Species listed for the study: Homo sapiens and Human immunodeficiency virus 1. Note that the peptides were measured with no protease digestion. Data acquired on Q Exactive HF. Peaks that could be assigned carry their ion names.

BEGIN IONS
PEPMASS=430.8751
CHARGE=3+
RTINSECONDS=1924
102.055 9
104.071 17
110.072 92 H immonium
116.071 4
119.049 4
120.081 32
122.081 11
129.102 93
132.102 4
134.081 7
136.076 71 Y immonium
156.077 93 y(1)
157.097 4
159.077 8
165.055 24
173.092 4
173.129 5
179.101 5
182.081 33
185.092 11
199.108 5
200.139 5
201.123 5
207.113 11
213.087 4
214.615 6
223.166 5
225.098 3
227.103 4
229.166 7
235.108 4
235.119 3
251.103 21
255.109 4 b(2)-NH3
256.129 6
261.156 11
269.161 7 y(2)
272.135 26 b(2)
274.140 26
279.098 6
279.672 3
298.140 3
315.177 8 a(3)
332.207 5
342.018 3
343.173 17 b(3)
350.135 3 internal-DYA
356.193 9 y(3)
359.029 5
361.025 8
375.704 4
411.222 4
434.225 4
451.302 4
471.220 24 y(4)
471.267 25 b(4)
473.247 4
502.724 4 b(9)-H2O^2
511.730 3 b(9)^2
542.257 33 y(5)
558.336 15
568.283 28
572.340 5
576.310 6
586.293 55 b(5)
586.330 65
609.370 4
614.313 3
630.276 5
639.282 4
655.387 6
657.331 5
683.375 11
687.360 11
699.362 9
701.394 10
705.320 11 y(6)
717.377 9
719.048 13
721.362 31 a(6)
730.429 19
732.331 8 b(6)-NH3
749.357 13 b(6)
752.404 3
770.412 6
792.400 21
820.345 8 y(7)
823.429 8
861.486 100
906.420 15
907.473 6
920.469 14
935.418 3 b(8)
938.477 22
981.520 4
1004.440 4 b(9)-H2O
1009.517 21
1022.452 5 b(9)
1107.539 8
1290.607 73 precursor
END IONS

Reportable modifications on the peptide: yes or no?
None to report.

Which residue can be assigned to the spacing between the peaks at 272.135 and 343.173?
gap=71.038; residue=alanine (A); residue mass=71.037

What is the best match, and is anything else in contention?
RDAKDYADSIH
Confidence: 0.99

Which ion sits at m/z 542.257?
The m/z 542.257 peak is y(5), meaning the last 5 residues (ADSIH), charge 1+.

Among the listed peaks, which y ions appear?
y1, y2, y3, y4, y5, y6 and y7.

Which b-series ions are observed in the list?
b2, b3, b4, b5, b6, b8 and b9.

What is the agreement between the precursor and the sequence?
The m/z should be 430.8740 in theory, so the error is +2.7 ppm.